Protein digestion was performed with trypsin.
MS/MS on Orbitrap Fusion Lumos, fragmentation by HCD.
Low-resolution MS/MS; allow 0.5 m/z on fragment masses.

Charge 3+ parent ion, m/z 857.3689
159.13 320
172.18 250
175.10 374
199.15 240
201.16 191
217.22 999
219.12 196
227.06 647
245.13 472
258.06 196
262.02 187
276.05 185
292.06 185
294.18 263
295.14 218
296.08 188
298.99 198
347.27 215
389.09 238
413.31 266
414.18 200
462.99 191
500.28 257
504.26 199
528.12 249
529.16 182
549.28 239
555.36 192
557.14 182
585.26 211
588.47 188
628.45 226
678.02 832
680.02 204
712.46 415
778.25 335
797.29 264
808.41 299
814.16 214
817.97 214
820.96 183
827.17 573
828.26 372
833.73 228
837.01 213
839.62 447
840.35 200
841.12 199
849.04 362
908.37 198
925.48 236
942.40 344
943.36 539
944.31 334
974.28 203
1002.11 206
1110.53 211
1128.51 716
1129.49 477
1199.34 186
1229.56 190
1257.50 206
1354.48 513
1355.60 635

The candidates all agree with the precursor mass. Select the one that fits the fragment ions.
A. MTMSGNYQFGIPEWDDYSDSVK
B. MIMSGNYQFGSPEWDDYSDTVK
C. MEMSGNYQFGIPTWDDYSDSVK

B, namely MIMSGNYQFGSPEWDDYSDTVK.

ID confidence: very high, 99%
Peak assignments: 159.13: imm W, 217.22: a2, 245.13: b2, 347.27: y3, 549.28: y5, 678.02: y11++, 712.46: y6, 797.29: b7, 908.37: b8-NH3, 925.48: b8, 942.40: y8, 1110.53: y9-H2O, 1128.51: y9, 1257.50: y10, 1354.48: y11